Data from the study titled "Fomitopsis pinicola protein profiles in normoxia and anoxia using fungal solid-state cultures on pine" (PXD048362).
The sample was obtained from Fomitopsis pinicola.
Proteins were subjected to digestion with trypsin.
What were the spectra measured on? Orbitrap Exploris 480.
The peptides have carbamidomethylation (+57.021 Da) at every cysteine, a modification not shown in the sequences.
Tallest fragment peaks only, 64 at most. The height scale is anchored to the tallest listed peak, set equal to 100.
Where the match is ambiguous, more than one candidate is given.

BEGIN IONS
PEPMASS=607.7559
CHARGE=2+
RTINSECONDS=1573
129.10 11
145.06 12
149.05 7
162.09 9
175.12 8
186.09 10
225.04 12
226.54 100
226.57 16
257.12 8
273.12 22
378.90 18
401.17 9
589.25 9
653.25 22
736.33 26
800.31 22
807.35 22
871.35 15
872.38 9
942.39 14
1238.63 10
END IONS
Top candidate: SGQAAFGNM[Oxidation]CR
How sure: 99%
Modifications: oxidation on M9
Theoretical neutral mass: 1213.4968 Da
Explained intensity: 40%
Bonds covered: 6 of 10
Neutral mass: 1213.497 Da
Residues whose order the peaks leave open: S1-G2, G7-C10
Matched peaks:
b2+	145.06
y1+	175.12
internal GQA	257.12
b3+	273.12
y5-CH4SO+	589.25
y5+	653.25
y6+	800.31
y7-CH4SO+	807.35
y7+	871.35
y8+	942.39